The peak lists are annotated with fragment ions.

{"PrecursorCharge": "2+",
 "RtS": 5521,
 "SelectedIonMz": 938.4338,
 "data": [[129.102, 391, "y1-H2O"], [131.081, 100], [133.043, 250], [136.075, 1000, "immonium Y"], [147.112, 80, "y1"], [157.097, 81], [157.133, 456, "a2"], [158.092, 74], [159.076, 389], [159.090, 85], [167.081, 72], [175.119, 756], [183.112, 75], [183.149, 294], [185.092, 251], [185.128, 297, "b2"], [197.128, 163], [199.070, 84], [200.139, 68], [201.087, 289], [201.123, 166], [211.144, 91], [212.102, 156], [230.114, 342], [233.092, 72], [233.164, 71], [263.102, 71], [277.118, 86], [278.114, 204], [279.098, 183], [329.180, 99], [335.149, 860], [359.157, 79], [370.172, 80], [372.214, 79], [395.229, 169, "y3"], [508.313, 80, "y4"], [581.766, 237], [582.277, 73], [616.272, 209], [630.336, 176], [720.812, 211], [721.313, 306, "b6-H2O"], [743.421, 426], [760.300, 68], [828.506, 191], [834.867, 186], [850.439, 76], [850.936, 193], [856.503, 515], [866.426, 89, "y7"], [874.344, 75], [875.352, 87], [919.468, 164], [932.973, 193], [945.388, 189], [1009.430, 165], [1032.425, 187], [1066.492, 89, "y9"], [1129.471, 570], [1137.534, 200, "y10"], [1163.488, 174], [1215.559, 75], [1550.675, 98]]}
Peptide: AIYDFEAAEDNELTFK (90%)
Mods: none; Molecular formula: C85H122N18O30; Error: -2.3 ppm; Share of listed intensity explained: 24%; Backbone bonds with an ion: 7 of 15; Stretches of unproven order: A1-I2, Y3-E6, A8-E9, D10-E12, T14-F15

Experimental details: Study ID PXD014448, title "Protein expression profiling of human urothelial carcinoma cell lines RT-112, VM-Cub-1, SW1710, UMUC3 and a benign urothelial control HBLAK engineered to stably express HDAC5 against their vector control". Organism: Homo sapiens. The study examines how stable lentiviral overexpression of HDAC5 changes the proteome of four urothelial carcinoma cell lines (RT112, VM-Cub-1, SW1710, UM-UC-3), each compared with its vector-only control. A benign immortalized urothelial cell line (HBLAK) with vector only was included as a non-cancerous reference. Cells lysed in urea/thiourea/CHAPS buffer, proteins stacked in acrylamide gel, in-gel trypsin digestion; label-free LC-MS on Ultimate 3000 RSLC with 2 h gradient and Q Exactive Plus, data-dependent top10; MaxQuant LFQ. Recorded for this sample: strain: SW1710; material: cultured cells; genotype: HDAC5 overexpression (lentiviral); health: urothelial carcinoma; medium: DMEM GlutaMAX with 10% fetal calf serum. Proteins were cut into peptides with trypsin. Method used for fragmentation: HCD.